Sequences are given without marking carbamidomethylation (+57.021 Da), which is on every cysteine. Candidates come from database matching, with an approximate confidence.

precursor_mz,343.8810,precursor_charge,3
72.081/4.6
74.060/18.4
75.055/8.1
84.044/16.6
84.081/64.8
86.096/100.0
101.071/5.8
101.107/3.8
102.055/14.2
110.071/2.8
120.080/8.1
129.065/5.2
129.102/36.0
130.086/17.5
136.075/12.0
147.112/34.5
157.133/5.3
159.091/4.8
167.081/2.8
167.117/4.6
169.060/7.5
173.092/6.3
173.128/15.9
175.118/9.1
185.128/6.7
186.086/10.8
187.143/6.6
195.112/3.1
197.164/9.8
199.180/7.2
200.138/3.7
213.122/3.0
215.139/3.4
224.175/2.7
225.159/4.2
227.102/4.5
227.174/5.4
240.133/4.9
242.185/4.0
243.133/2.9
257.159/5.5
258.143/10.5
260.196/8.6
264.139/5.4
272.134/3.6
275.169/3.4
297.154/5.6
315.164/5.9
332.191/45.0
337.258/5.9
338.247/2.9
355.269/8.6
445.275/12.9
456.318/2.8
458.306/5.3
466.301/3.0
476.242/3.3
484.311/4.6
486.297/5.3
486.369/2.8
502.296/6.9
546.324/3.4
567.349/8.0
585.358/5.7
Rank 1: KLLETLGQK
Chance of being right: 99%
Molecular formula: C46H84N12O14
Calculated monoisotopic mass: 1028.6230 Da
Mass error: -1.8 ppm
Cleavages seen: 7 of 8
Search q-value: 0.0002
Protein match: UspA domain-containing protein (MEDL_9929, A0A8S3QIJ9)
Taxon: Mytilus edulis
Residues the ladder does not order: K1-L2
Peak annotations:
72.081/4.6 <unknown>
74.060/18.4 <y_1(2+)>
75.055/8.1 <unknown>
84.044/16.6 <E-18 immonium>
84.081/64.8 <K-17 immonium>
86.096/100.0 <L/I immonium>
101.071/5.8 <Q immonium>
101.107/3.8 <a_1>
102.055/14.2 <E immonium>
110.071/2.8 <unknown>
120.080/8.1 <unknown>
129.065/5.2 <unknown>
129.102/36.0 <y_1-18>
130.086/17.5 <y_1-17>
136.075/12.0 <unknown>
147.112/34.5 <y_1>
157.133/5.3 <unknown>
159.091/4.8 <unknown>
167.081/2.8 <unknown>
167.117/4.6 <unknown>
169.060/7.5 <unknown>
173.092/6.3 <unknown>
173.128/15.9 <unknown>
175.118/9.1 <unknown>
185.128/6.7 <unknown>
186.086/10.8 <int GQ>
187.143/6.6 <int TL-28>
195.112/3.1 <unknown>
197.164/9.8 <unknown>
199.180/7.2 <int LL-28>
200.138/3.7 <unknown>
213.122/3.0 <unknown>
215.139/3.4 <int TL>
224.175/2.7 <b_2-18>
225.159/4.2 <b_2-17>
227.102/4.5 <unknown>
227.174/5.4 <int LL>
240.133/4.9 <unknown>
242.185/4.0 <b_2>
243.133/2.9 <int LE>
257.159/5.5 <y_2-18>
258.143/10.5 <y_2-17>
260.196/8.6 <unknown>
264.139/5.4 <unknown>
272.134/3.6 <unknown>
275.169/3.4 <y_2>
297.154/5.6 <unknown>
315.164/5.9 <y_3-17>
332.191/45.0 <y_3>
337.258/5.9 <b_3-18>
338.247/2.9 <unknown>
355.269/8.6 <b_3>
445.275/12.9 <y_4>
456.318/2.8 <a_4>
458.306/5.3 <unknown>
466.301/3.0 <b_4-18>
476.242/3.3 <unknown>
484.311/4.6 <b_4>
486.297/5.3 <unknown>
486.369/2.8 <unknown>
502.296/6.9 <unknown>
546.324/3.4 <y_5>
567.349/8.0 <b_5-18>
585.358/5.7 <b_5>

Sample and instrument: The analysed material came from Mytilus edulis. Sample details: material: digestive gland mitochondria; extract: phosphoprotein enrichment; treatment: hypoxia-reoxygenation (10 min anoxia, 15 min reoxygenation). Enzyme used for proteolysis: trypsin. The measurements were made on Q Exactive.